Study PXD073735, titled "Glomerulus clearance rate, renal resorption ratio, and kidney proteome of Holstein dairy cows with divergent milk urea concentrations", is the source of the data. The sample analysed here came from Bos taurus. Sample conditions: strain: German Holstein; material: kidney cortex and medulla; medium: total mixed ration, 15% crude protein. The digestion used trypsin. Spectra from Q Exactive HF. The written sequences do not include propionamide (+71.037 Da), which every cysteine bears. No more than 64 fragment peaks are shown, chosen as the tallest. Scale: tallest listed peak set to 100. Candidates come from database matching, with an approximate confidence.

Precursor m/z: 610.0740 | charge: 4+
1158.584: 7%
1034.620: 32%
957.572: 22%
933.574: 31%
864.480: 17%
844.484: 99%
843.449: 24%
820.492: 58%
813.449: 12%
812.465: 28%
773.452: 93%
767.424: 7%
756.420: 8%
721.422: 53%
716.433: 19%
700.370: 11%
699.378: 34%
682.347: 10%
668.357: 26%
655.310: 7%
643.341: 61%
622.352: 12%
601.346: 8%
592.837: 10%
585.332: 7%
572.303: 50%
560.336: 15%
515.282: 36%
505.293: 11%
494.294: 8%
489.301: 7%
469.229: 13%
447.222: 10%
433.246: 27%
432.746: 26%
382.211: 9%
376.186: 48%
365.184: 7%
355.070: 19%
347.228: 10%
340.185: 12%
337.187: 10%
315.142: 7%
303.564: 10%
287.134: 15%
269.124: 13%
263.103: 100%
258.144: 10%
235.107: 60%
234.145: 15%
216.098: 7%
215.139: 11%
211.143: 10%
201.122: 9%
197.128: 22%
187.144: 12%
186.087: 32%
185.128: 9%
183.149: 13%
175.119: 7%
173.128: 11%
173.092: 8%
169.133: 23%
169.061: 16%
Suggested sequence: KLASQGNLPLEEWQSLAGPPSSK, high
Modifications: none
Calculated mass: 2436.2649 Da
Mass error: +0.8 ppm
Share of listed intensity explained: 20%
Measured neutral mass: 2436.267 Da
Residues the ladder does not order: K1-G6, P9-Q14, P19-S21, S22-K23
Labelled peaks: 234.145 [y2]; 258.144 [y5++]; 515.282 [y5]; 572.303 [y6]; 585.332 [b6]; 643.341 [y7]; 682.347 [b7-NH3]; 699.378 [b7]; 756.420 [y8]; 812.465 [b8]; 843.449 [y9]
Probable co-eluting peptide: DFLAGGVAAAISK (2+, m/z 610.34): 263.103 [b2]; 347.228 [y3]; 376.186 [b3]; 447.222 [b4]; 489.301 [y5]; 560.336 [y6]; 716.433 [y8]; 773.452 [y9]; 844.484 [y10]; 957.572 [y11]